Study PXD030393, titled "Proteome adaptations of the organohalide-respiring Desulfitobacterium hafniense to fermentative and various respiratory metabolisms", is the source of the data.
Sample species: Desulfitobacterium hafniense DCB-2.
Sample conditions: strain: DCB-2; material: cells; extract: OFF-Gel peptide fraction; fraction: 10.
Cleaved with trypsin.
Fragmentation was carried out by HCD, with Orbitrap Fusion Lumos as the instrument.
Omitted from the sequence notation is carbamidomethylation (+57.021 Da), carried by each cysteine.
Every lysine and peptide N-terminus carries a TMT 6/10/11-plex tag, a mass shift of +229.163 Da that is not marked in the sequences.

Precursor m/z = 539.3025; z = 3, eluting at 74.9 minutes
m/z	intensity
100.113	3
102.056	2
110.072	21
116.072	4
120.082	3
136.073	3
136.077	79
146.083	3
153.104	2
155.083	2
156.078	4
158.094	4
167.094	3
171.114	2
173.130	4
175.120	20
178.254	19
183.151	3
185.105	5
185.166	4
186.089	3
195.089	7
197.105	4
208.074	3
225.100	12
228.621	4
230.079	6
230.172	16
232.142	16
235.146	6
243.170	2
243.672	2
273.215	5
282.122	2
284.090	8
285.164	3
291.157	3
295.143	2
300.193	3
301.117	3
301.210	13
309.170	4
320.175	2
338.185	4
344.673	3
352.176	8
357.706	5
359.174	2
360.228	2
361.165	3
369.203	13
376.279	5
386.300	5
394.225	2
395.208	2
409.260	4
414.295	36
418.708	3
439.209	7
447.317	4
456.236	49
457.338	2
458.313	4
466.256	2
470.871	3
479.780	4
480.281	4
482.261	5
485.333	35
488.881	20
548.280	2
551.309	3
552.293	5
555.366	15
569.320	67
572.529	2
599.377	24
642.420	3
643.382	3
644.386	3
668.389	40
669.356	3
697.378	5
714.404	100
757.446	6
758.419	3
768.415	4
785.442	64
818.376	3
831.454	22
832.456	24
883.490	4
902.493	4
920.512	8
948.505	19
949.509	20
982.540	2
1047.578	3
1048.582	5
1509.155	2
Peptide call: ALANDAYVLSHGR
Assignment confidence: 99%
Also possible: n/a
Modifications: only the fixed ones | Precursor mass error: +10.9 ppm | Bond coverage: 12 of 12 | From protein: ABC transporter related (Dhaf_4465, B8FVR6) | Residues: 550-562 | Observed mass: 1614.886 Da | Residues whose order the peaks leave open: none
Annotation: 175.12 y1+ | 232.14 y2+ | 369.20 y3+ | 185.11 y3++ | 456.24 y4+ | 228.62 y4++ | 569.32 y5+ | 285.16 y5++ | 668.39 y6+ | 831.45 y7+ | 902.49 y8+ | 301.21 b1+ | 414.30 b2+ | 485.33 b3+ | 599.38 b4+ | 714.40 b5+ | 785.44 b6+ | 948.51 b7+ | 1047.58 b8+ | 158.09 y1-NH3+ | 352.18 y3-NH3+ | 439.21 y4-NH3+ | 551.31 y5-H2O+ | 552.29 y5-NH3+ | 697.38 b5-NH3+ | 768.42 b6-NH3+ | 273.22 a1+ | 386.30 a2+ | 457.34 a3+ | 757.45 a6+ | 920.51 a7+ | 167.09 internal-HG-CO | 186.09 internal-AN | 195.09 internal-HG | 197.11 internal-SH-CO | 225.10 internal-SH | 230.08 internal-ND | 282.12 internal-SHG | 300.19 internal-VLS | 301.12 internal-AND | 320.18 internal-LSH-H2O | 338.19 internal-LSH | 395.21 internal-LSHG | 110.07 imm. H | 136.08 imm. Y | 230.17 tag ion | 832.46 y7+ isotope | 949.51 b7+ isotope